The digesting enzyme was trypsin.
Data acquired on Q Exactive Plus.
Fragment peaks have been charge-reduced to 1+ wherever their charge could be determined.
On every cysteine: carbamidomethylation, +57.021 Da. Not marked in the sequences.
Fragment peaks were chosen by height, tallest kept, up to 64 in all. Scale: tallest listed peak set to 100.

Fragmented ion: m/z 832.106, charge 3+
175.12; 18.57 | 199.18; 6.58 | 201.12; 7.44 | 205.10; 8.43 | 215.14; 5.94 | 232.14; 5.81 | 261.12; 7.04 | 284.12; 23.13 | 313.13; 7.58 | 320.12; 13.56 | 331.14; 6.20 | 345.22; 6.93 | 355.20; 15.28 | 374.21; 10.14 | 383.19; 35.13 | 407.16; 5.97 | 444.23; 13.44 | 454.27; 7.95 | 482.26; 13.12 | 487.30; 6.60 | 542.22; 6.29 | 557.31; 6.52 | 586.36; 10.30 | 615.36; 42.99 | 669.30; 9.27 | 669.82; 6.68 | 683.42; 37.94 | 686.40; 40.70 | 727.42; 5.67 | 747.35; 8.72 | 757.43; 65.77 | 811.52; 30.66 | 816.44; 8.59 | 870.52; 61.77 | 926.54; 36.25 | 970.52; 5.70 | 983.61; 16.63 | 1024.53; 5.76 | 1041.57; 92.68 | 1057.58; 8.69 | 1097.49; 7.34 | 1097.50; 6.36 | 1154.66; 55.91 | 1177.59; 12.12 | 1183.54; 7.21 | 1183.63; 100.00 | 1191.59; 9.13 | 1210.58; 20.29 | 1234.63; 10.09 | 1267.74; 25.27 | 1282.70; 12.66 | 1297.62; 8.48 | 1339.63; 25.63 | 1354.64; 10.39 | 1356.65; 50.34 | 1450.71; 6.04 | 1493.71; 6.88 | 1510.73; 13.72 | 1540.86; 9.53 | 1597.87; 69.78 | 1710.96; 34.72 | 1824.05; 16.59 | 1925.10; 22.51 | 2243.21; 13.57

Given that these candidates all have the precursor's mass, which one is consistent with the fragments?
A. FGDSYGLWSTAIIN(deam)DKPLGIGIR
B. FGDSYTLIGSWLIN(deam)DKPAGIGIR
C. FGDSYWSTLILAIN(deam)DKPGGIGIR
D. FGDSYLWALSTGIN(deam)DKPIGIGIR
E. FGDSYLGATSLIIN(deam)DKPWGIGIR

FGDSYTLIGSWLIN(deam)DKPAGIGIR, choice B.

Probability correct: 99%
Matched peaks: 175.12 y1 | 205.10 b2 | 313.13 int(GSW-H2O) | 320.12 b3 | 331.14 int(GSW) | 345.22 y3 | 407.16 b4 | 444.23 int(IGSW) | 586.36 y6 | 683.42 y7 | 727.42 y13^2 | 811.52 y8 | 926.54 y9 | 1024.53 y10-NH3 | 1041.57 y10 | 1154.66 y11 | 1267.74 y12 | 1540.86 y14 | 1597.87 y15 | 1710.96 y16 | 1824.05 y17 | 1925.10 y18